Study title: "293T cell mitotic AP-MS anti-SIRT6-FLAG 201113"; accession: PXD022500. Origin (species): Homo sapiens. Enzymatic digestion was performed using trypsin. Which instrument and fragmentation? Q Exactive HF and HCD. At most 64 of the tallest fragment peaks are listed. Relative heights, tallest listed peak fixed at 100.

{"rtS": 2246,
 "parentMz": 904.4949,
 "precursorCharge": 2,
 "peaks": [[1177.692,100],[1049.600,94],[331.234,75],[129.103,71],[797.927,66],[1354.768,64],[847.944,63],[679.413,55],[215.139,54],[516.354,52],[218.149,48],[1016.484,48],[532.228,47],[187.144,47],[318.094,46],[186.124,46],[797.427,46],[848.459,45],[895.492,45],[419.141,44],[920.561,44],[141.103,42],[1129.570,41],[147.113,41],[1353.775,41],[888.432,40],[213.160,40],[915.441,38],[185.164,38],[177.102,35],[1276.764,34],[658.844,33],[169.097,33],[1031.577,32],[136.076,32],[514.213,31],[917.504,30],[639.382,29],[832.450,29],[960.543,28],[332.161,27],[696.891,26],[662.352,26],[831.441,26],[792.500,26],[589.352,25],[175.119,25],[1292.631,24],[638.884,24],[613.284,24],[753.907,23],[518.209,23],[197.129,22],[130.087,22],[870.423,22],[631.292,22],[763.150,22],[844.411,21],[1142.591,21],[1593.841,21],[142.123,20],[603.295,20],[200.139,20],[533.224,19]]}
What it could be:
- LTSDDVKEQIYK(+57.02)LAK - fairly confident, 90%
Elemental formula: C80H134N20O27
Precursor error: +1.4 ppm
Explained intensity: 68%
Backbone bonds with an ion: 13 of 14
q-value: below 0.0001
Protein: Small ribosomal subunit protein uS15 (RPS13, P62277)
Species: Homo sapiens
Measured neutral mass: 1806.975 Da
Order taken from the database: none
Fragment annotation:
y1	147.113
y2	218.149
y3	331.234
y4	516.354
y5	679.413
y6	792.500
y7	920.561
y8	1049.600
y9	1177.692
y9^2	589.352
y10	1276.764
y10^2	638.884
y12^2	753.907
y13	1593.841
y13^2	797.427
y14^2	847.944
b2	215.139
b5	532.228
b6	631.292
b8	888.432
b9	1016.484
b10	1129.570
b11	1292.631
b14^2	831.441
y1-H2O	129.103
y1-NH3	130.087
y2-H2O	200.139
y8-H2O	1031.577
b2-H2O	197.129
b5-H2O	514.213
b6-H2O	613.284
b8-H2O	870.423
a2	187.144
a6	603.295
precursor-H2O^2	895.492
internal SDD	318.094
internal TSDD	419.141
imm. Y	136.076
y10^2+i	639.382
y13^2+i	797.927